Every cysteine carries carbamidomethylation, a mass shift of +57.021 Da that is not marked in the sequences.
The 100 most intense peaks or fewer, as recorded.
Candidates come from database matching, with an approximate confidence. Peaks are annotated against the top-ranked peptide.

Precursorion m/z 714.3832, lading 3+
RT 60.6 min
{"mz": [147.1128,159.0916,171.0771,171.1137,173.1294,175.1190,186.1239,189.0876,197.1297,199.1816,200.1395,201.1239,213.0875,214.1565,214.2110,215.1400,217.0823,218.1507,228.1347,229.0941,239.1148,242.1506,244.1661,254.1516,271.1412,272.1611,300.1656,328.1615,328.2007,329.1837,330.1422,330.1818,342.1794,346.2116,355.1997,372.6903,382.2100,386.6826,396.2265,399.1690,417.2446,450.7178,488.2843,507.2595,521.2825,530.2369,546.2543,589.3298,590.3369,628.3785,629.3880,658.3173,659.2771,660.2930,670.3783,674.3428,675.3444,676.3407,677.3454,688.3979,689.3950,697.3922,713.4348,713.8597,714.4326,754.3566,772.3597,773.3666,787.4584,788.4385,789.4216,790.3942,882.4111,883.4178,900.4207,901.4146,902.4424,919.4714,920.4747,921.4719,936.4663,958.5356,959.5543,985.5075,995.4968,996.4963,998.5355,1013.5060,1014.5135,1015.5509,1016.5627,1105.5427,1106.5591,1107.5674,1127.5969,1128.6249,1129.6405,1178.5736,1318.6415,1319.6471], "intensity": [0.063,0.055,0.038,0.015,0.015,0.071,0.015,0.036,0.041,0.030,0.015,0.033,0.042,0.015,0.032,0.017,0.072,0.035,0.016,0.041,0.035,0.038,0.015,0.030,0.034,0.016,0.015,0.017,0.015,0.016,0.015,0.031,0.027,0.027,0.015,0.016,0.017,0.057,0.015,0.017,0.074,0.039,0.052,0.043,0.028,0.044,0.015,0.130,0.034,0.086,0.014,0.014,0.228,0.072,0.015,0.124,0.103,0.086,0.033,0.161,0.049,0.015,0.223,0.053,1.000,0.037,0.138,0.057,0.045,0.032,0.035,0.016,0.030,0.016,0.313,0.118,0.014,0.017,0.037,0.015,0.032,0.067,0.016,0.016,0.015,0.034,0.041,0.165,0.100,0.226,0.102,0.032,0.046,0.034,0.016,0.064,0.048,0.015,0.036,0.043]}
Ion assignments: y1 = 147.1128 | y2 = 218.1507 | y3 = 346.2116 | y4 = 417.2446 | y5 = 488.2843 | y6 = 589.3298 | y7 = 688.3979 | y8 = 787.4584 | y10 = 958.5356 | y11 = 1015.5509 | y12 = 1128.6249 | b2 = 239.1148 | b4 = 530.2369 | b5 = 659.2771 | b5^2 = 330.1422 | b6 = 772.3597 | b6^2 = 386.6826 | b7 = 900.4207 | b7^2 = 450.7178 | b8 = 1013.5060 | b8^2 = 507.2595 | y2-18 = 200.1395 | y2-17 = 201.1239 | y3-18 = 328.2007 | y3-17 = 329.1837 | y7-18 = 670.3783 | y11-17 = 998.5355 | b6-18 = 754.3566 | b7-18 = 882.4111 | b8-18 = 995.4968 | b8-17 = 996.4963 | a8 = 985.5075 | internal IG = 171.1137 | internal IQ-28 = 214.1565 | internal IGG = 228.1347 | internal GGN = 229.0941 | internal IQ = 242.1506 | internal VTA-18 = 254.1516 | internal GNV = 271.1412 | internal VTA = 272.1611 | internal GGNV = 328.1615 | internal IGGN = 342.1794 | y6 M+1 = 590.3369 | y7 M+1 = 689.3950 | b6 M+1 = 773.3666 | b7-18 M+1 = 883.4178 | b8 M+1 = 1014.5135 | y11 M+1 = 1016.5627
Putative IDs: {"HTYQEIQIIGGNVVTAAQAK": "99%"}
PTMs: none; Calculated mass: 2140.1277 Da; Error: +0.0 ppm; Explained intensity: 48%; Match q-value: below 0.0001; Source protein: IMP dehydrogenase/GMP reductase domain-containing protein (DPMN_121150, A0A9D4GLV9); Precursor neutral mass: 2140.128 Da; Order taken from the database: H1-T2, Y3-Q4, G11-N12

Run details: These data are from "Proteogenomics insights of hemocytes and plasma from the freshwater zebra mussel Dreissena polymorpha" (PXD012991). The sample comes from Dreissena polymorpha. Digestion of the proteins employed trypsin. Instrument of acquisition: Q Exactive.